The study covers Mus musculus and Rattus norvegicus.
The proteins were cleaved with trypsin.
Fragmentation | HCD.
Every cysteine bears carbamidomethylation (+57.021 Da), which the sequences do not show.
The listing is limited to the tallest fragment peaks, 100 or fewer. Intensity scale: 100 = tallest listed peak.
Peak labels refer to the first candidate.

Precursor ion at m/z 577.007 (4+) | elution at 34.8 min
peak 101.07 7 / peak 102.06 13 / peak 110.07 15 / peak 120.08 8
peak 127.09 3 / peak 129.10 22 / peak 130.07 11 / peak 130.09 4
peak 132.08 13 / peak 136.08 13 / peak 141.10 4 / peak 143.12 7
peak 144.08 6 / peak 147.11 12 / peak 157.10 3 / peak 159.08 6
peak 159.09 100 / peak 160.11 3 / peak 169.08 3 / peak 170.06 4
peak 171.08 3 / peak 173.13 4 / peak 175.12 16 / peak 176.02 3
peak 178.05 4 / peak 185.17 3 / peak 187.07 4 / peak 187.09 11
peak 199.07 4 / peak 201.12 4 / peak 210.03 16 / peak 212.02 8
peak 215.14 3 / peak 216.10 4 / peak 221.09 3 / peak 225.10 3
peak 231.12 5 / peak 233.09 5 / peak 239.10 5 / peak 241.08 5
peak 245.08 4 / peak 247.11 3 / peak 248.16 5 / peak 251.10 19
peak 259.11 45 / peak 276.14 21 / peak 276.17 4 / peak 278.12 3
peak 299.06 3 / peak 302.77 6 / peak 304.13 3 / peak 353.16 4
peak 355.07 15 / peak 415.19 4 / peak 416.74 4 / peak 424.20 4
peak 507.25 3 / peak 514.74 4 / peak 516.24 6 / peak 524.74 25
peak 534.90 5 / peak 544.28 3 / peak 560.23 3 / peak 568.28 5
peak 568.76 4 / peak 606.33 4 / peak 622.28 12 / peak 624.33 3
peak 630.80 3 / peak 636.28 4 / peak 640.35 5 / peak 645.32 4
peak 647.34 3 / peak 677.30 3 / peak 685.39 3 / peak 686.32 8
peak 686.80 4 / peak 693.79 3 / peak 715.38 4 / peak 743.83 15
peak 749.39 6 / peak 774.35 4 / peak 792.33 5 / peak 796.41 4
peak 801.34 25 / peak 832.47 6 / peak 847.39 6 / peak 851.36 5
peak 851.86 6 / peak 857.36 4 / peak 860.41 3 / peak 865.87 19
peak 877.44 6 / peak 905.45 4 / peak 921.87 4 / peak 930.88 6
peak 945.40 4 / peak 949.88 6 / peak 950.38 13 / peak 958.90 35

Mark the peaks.
101.07 -> imm(Q), 102.06 -> imm(E), 110.07 -> imm(H), 159.09 -> imm(W), 199.07 -> b2-NH3+, 216.10 -> b2+, 276.14 -> y2+, 353.16 -> b3+, 415.19 -> b11+++, 424.20 -> b7++, 507.25 -> b9-H2O++, 516.24 -> b9++, 622.28 -> b11++, 677.30 -> b18+++, 686.32 -> b12++, 743.83 -> b13++, 792.33 -> b14-H2O++, 801.34 -> b14++, 847.39 -> b7+, 857.36 -> b15-NH3++, 865.87 -> b15++, 921.87 -> b16-NH3++, 949.88 -> b17-H2O++, 950.38 -> b17-NH3++, 958.90 -> b17++

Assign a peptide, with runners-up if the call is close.
#1 SQHSNHRPSPDQDDEEGIWA [0.99]

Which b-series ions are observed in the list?
b2, b3, b7, b9, b11, b12, b13, b14, b15, b17 and b18.